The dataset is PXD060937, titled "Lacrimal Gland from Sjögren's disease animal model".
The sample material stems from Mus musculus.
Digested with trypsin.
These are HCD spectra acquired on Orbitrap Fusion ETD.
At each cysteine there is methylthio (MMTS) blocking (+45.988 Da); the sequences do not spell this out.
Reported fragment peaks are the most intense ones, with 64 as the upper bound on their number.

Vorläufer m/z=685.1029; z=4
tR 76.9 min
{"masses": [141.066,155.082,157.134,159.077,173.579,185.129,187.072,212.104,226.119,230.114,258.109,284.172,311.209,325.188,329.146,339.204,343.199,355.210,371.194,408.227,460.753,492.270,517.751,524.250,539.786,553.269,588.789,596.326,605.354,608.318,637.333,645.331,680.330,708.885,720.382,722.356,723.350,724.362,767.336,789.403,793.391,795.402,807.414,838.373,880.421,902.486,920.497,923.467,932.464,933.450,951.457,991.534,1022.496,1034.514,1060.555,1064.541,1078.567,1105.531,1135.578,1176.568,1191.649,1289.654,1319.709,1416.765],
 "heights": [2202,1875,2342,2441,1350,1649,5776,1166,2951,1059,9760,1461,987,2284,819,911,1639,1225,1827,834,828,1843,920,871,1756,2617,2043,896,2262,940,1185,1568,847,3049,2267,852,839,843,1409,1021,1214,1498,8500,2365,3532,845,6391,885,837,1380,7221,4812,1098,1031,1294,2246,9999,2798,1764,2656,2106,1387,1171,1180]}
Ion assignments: 284.17 (y2 +HK); 355.21 (y3 +A); 492.27 (y4 +H); 605.35 (y5 +L); 720.38 (y6 +D); 807.41 (y7 +S); 920.50 (y8 +L); 460.75 (y8 2+); 991.53 (y9 +A); 1078.57 (y10 +S); 539.79 (y10 2+); 1191.65 (y11 +L); 596.33 (y11 2+); 1319.71 (y13 +GA); 1416.77 (y14 +P); 708.89 (y14 2+); 187.07 (b2 +AD); 258.11 (b3 +A); 371.19 (b4 +L); 789.40 (y7-H2O); 902.49 (y8-H2O); 1060.56 (y10-H2O); 159.08 (a2); 230.11 (a3); 343.20 (a4); 155.08 (int. PG); 157.13 (int. AL-CO); 185.13 (int. AL); 226.12 (int. PGA); 339.20 (int. LPGA)
Best candidate: ADALASAAGHLDDLPGALSALSDLHAHK (very strong)
Formula: C118H189N35O40
Calculated monoisotopic mass: 2736.3831 Da
Error: -0.2 ppm
Bond coverage: 15 of 27
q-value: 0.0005
Neutral mass: 2736.382 Da
Termini: one end was not made by the enzyme
Residues the ladder does not order: A1-D2, A5-L14, G16-A17, H27-K28